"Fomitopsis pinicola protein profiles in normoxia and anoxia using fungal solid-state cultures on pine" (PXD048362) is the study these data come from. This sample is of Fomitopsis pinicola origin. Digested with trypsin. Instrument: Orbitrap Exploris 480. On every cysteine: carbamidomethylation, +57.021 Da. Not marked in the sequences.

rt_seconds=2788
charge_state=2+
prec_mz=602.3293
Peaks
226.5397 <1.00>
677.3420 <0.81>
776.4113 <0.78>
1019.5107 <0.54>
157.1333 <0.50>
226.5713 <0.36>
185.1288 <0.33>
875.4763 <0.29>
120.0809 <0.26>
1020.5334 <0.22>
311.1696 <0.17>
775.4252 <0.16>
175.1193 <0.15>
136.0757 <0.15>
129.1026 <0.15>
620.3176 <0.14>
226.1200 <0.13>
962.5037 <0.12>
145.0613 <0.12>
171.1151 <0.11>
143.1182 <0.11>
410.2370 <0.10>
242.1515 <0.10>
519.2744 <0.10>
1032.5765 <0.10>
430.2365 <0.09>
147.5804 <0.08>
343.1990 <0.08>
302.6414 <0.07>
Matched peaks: 677.3420 = y6, 776.4113 = y7, 157.1333 = a2, 185.1288 = b2, 875.4763 = y8, 311.1696 = b4-H2O, 175.1193 = y1, 620.3176 = y5, 962.5037 = y9, 145.0613 = internal GS, 171.1151 = internal LG, 143.1182 = internal LG-CO, 410.2370 = b5-H2O, 242.1515 = b3, 519.2744 = y4, 343.1990 = internal GSVV
Peptide call: ALGSVVGTACLR
Certainty: almost certain
Elemental formula: C50H90N16O16S
Precursor error: -0.1 ppm
Matched intensity: 55%
Bond coverage: 8 of 11
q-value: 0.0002
Neutral mass: 1202.644 Da